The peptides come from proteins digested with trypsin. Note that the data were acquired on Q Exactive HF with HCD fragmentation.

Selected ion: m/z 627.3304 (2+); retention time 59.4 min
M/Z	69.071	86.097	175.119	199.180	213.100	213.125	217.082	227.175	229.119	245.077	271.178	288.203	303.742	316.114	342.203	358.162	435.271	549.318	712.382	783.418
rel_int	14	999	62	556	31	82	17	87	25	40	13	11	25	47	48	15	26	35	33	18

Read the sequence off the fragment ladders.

Precursor m/z = 627.3304, charge = 2+, neutral mass = 1252.646 Da.

y ladder, read from the C-terminal end, beginning with water plus a proton (19.018):
y1 175.119: +156.101 = R
y2 288.203: +113.084 = L/I
y3 435.271: +147.068 = F
y4 549.318: +114.047 = N
y5 712.382: +163.064 = Y
y6 783.418: +71.036 = A
From the end of the y ladder to the whole peptide (MH+): 470.24 = an open gap

We read the b series from the N-terminus, starting from a proton (1.007):
b2 227.175: +226.168 = possibly L/I + L/I
b3 342.203: +115.028 = D

Across the two ladders, b 342.203 to the complement of y 783.418: 129.04 = E

These singly charged ions give only part of the sequence: {226.168}DEAYNFLR. Any L could be I.

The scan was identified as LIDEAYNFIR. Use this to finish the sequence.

The gap of 226.168 is LI, calculated 226.168.
The whole peptide comes to 1252.645 Da, against 1252.646 measured.

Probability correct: 99%
Peak identities: 175.12 is y1, 288.20 is y2, 435.27 is y3, 549.32 is y4, 712.38 is y5, 783.42 is y6, 227.18 is b2, 342.20 is b3, 271.18 is y2-NH3, 199.18 is a2, 217.08 is internal DE-CO, 229.12 is internal ID, 245.08 is internal DE, 316.11 is internal DEA, 358.16 is internal IDE, 86.10 is immonium L/I